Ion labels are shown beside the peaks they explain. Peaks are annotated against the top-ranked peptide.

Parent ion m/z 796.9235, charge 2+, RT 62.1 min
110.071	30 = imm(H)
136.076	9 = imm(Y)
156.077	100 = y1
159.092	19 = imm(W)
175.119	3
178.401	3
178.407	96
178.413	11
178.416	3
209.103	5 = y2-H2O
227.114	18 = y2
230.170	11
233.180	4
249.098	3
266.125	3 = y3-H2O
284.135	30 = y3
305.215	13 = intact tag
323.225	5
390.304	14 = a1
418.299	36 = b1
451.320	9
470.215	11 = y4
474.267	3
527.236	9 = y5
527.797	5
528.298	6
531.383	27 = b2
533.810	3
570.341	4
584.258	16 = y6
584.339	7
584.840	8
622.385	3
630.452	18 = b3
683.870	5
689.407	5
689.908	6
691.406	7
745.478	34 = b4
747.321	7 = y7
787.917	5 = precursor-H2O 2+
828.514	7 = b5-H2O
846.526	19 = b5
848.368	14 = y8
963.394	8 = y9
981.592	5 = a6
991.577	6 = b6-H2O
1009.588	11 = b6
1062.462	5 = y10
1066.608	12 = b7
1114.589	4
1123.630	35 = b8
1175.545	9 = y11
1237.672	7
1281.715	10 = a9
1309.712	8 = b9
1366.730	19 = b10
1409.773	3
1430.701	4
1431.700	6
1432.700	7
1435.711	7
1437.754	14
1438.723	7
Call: [TMTpro]-IIVDTYGGWGAH
Match probability: 0.99
Mods: a TMTpro tag on the N-terminus
Elemental formula: C68[13C]7H110N16[15N]2O20
Precursor error: +0.3 ppm
Bonds covered: 11 of 11
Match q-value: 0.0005
Peptide ends: one end was not made by the enzyme
Residues whose order the peaks leave open: none

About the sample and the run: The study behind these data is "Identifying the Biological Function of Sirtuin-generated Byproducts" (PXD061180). The specimen is from Homo sapiens. Recorded for this sample: strain: HCT116; material: cell lysate; extract: soluble fraction after 48-58 °C heat gradient; multiplexed treatments: water control, O-acetyl-ADP-ribose, ADP-ribose, nicotinamide, NAD, AMP (1 mM each). Proteins were proteolysed with trypsin. Fragmentation by HCD; spectra measured on Orbitrap Fusion Lumos.